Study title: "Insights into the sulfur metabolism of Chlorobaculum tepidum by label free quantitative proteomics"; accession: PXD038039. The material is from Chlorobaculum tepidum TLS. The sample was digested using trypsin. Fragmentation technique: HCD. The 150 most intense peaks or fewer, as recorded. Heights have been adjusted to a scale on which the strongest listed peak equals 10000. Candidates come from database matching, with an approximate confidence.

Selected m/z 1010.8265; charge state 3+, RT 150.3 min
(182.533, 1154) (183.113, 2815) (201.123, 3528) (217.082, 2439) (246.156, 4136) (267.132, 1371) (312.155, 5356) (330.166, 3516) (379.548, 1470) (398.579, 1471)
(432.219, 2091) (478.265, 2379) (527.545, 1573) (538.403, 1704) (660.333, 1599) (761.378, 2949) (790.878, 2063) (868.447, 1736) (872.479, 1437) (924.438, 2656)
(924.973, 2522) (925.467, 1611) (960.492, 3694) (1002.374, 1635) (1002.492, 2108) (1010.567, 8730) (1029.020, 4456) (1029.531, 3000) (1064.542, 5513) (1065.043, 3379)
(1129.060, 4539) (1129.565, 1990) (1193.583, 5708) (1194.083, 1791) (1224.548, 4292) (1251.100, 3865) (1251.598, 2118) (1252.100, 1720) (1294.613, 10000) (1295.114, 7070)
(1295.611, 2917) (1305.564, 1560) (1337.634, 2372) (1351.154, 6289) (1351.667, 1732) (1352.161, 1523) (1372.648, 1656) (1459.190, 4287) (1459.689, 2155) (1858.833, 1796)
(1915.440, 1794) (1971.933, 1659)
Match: ISELSDEEAHAIREIIGNEYTVEGEAR
Conf.: 99%
Mods: none; Backbone bonds with an ion: 19 of 26; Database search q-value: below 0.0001; Protein: Small ribosomal subunit protein uS13 (rpsM, Q8KAJ5); Position in protein: 44-70; Protein's organism: Chlorobaculum tepidum; Observed mass: 3029.458 Da
Fragment ions: 1294.61 is y23^2, 1295.11 is y23^2 isotope, 1351.15 is y24^2, 1193.58 is y21^2, 1064.54 is y19^2, 312.16 is b3-18, 1129.06 is y20^2, 1029.02 is y18^2, 1224.55 is y11, 1459.19 is y26^2, 246.16 is y2, 1251.10 is y22^2, 960.49 is y17^2, 201.12 is b2, 330.17 is b3, 1065.04 is y19^2 isotope, 761.38 is y7, 1295.61 is y23^2 2nd isotope, 183.11 is b2-18, 924.44 is y8, 924.97 is y16^2, 217.08 is internal-SE, 1337.63 is y12, 1459.69 is y26^2 isotope, 1251.60 is y22^2 isotope, 432.22 is y4, 790.88 is b14^2, 1129.57 is y20^2 isotope, 1194.08 is y21^2 isotope, 1252.10 is y22^2 2nd isotope, 925.47 is y16^2 isotope, 660.33 is y6